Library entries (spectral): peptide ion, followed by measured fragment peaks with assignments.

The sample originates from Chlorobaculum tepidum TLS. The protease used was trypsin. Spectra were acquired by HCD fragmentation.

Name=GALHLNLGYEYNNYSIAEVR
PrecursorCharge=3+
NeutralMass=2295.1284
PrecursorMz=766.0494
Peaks
183.112/46 "SI-H2O internal"
183.149/44
193.097/98 "GY-CO internal"
197.128/62
201.087/59 "AE internal"
201.123/107 "SI internal"
212.067/40
221.092/60 "GY internal"
223.155/69 "LH-CO internal"
228.134/57 "LN internal"
229.093/67 "NN internal"
247.107/82
250.119/67 "YN-CO internal"
251.150/79 "LH internal"
257.160/89 "y2-NH3"
265.118/60 "YE-CO internal"
272.161/43 "SIA internal"
274.187/408 "y2"
275.103/49 "YE-H2O internal"
276.134/42
276.166/42
278.113/92 "YN internal"
293.113/68 "YE internal"
300.155/45 "AEV internal"
326.170/64
350.135/75
351.214/100 "a4"
365.192/58 "HLN internal"
375.129/45
379.208/207 "b4"
389.145/48
392.156/69 "YNN internal"
403.229/90 "y3"
455.212/47
456.256/39 "y4-H2O"
457.237/42 "y4-NH3"
464.297/100 "a5"
474.267/363 "y4"
478.277/48 "LHLN internal"
492.293/199 "b5"
517.252/46
535.297/38
587.351/257 "y5"
599.351/45
606.336/210 "b6"
663.355/40
674.383/999 "y6"
691.424/66 "a7"
698.819/40
699.316/55
701.367/89
702.386/177 "b7-NH3"
707.819/50
708.323/68
708.823/86
715.448/59
719.420/167 "b7"
745.051/68
755.859/96
757.392/41
758.390/330
776.441/371 "b8"
813.900/49
814.397/101
837.446/440 "y7"
841.923/40
849.917/86
850.418/98
871.467/55
873.474/45
885.434/86
899.494/260
911.567/199
917.437/41
919.946/131
922.480/44 "b9-NH3"
929.452/43
932.452/49
934.460/65 "y8-NH3"
939.503/244 "b9"
942.507/48
951.489/300 "y8"
1031.481/43
1032.490/83
1040.622/45
1041.611/46
1048.505/188 "y9-NH3"
1051.523/49 "b10-NH3"
1065.532/266 "y9"
1068.546/361 "b10"
1076.504/66
1113.629/58
1156.568/63
1184.666/42
1211.566/103 "y10-NH3"
1228.595/142 "y10"
1231.611/59 "b11"
1328.611/43
1340.609/54 "y11-NH3"
1459.691/38 "b13"
END
Match probability: 0.99

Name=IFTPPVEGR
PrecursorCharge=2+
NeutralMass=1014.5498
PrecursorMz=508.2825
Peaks
181.097/115 "TP-H2O internal"
183.112/23
185.128/22
187.071/73 "EG internal"
187.108/26
195.113/25 "PP internal"
197.128/38 "PV internal"
199.107/77 "TP internal"
201.123/64 "VE-CO internal"
204.134/54
207.113/77
209.092/45
213.123/28
221.129/48 "FT-CO internal"
229.118/53 "VE internal"
230.578/20
232.140/172 "y2"
232.214/20
233.165/606 "a2"
235.107/43
244.128/37
249.123/114 "FT internal"
254.151/31
260.197/58
261.145/26
261.160/380 "b2"
270.160/22
275.171/91
278.150/44
279.156/190 "y5²⁺"
284.124/24
285.123/29
318.180/23
327.682/735 "y6²⁺"
344.196/41 "b3-H2O"
359.216/46
361.181/41 "y3"
362.208/65 "b3"
369.201/176 "y7-H2O²⁺"
381.741/23
390.198/46
393.466/24
394.726/23
395.191/25
415.757/85
416.297/43
423.190/23
433.702/25
442.735/139 "y8-H2O²⁺"
444.238/46
451.271/25
457.276/51
460.251/71 "y4"
484.212/23
490.304/25
497.272/30
499.282/38 "prec-H2O²⁺"
515.367/36
537.269/50
540.277/26 "y5-NH3"
557.304/921 "y5"
594.323/29
602.398/176
605.339/31
615.277/31
624.298/145
637.331/55 "y6-NH3"
643.341/26
654.357/999 "y6"
654.420/39
683.076/23
711.378/131
717.425/363
737.389/31 "y7-H2O"
755.404/666 "y7"
765.388/65
771.365/49
830.507/91
858.391/36
884.463/32 "y8-H2O"
902.471/183 "y8"
915.418/115
1002.456/33
END
Match probability: 0.99

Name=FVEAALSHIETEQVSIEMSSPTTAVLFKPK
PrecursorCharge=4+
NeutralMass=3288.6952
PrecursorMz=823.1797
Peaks
180.943/46
185.092/92 "SP internal"
185.128/92 "AL internal"
200.139/78
201.123/368 "LS internal"
213.087/54
216.097/65
217.392/58
219.149/999 "a2"
224.315/47
226.154/59 "y2-H2O"
229.118/109 "VE internal"
240.097/57 "EQ-H2O internal"
243.080/57
243.133/100 "IE internal"
244.165/326 "y2"
245.004/56
247.144/462 "b2"
251.151/47 "HI internal"
258.108/64 "EQ internal"
272.124/75 "EAA internal"
272.161/63 "ALS internal"
276.170/109 "FK internal"
293.958/53
295.610/53
297.155/62
306.319/54
317.219/52
322.760/54
329.181/63
330.166/126 "SIE internal"
358.161/125
359.157/82 "TEQ internal"
371.194/68 "VEAA internal"
372.261/157 "y3"
376.186/94 "b3"
417.146/61
447.224/77 "b4"
458.223/74 "TEQV internal"
470.262/102 "PTTAV internal"
518.256/70 "b5"
519.330/137 "y4"
539.283/115
543.717/57
551.338/178 "y10²⁺"
563.204/67
583.346/90 "PTTAVL internal"
632.412/185 "y5"
655.322/83 "b12-H2O²⁺"
664.331/88 "b12²⁺"
670.370/82
687.039/66
689.336/128
694.390/57
703.886/68 "y13²⁺"
722.385/121
730.416/95
731.484/123 "y6"
765.905/61
768.406/80 "y14²⁺"
802.517/67 "y7"
825.372/75
833.419/86
840.500/56
855.435/70 "b8"
868.469/71 "y16²⁺"
894.402/68
903.566/106 "y8"
929.499/73
930.489/149
931.494/199
932.475/59
952.471/96
968.519/95 "b9"
993.495/90
1004.614/85 "y9"
1063.498/97
1080.528/103
1081.522/153
1083.646/90 "y10-H2O"
1097.560/176 "b10"
1101.666/611 "y10"
1131.592/82
1180.596/120 "b11-H2O"
1188.700/206 "y11"
1191.565/78
1209.572/272
1226.851/61
1275.726/339 "y12"
1308.645/97
1310.710/75
1327.652/107 "b12"
1377.652/82
1406.767/247 "y13"
1455.712/121 "b13"
1535.813/217 "y14"
1619.646/64
1735.924/85 "y16"
END
Match probability: 0.99

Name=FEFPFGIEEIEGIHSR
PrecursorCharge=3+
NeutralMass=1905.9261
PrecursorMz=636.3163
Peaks
184.886/17
186.092/86
193.620/21
196.007/19
197.129/22
200.109/42 "y3²⁺"
201.991/20
205.097/57 "FG internal"
217.133/480 "FP-CO internal"
231.098/28 "EE-CO internal"
231.113/36
235.652/21
243.134/23 "IE internal"
245.128/287 "FP internal"
246.405/22
249.108/29
249.123/972 "a2"
249.138/23
259.092/66 "EE internal"
262.118/33
262.151/141 "y2"
273.971/23
277.118/999 "b2"
277.136/41
285.161/51 "y5²⁺"
293.113/28
300.154/38 "GIE internal"
302.150/373 "PFG internal"
318.181/29 "FGI internal"
319.157/22
355.172/24
356.161/21
360.971/19
361.032/24
382.185/30 "y3-NH3"
387.239/180
392.196/40 "FPF internal"
399.183/38
399.210/262 "y3"
406.225/31 "y7²⁺"
415.233/104 "PFGI internal"
419.203/26
420.845/23
421.220/21
424.187/36 "b3"
435.271/153
448.227/25
449.219/30 "FPFG internal"
475.778/23
495.256/95 "y13³⁺"
512.294/62 "y4"
526.264/65 "y9-H2O²⁺"
534.309/46
535.268/38 "y9²⁺"
544.278/117 "y14³⁺"
560.247/36
569.315/468 "y5"
591.812/34 "y10²⁺"
592.314/38 "y10²⁺ M+1"
620.317/103 "y11²⁺"
673.319/95 "PFGIEE internal"
680.345/32 "y6-H2O"
681.337/23 "y6-NH3"
691.342/51
693.854/100 "y12²⁺"
694.355/141 "y12²⁺ M+1"
698.357/509 "y6"
712.271/23
733.879/46
742.380/300 "y13²⁺"
742.882/302 "y13²⁺ M+1"
773.408/49
786.403/32
811.441/272 "y7"
815.913/146 "y14²⁺"
820.390/63
922.474/36 "y8-H2O"
923.462/29 "y8-NH3"
940.483/374 "y8"
991.774/30
1002.560/27
1051.513/62 "y9-H2O"
1069.419/14
1069.524/668 "y9"
1182.612/98 "y10"
1207.263/25
1221.632/29 "y11-H2O"
1222.606/54 "y11-NH3"
1239.630/396 "y11"
1304.444/27
1369.677/28 "y12-NH3"
1386.698/199 "y12"
1396.648/27
END
Match probability: 0.99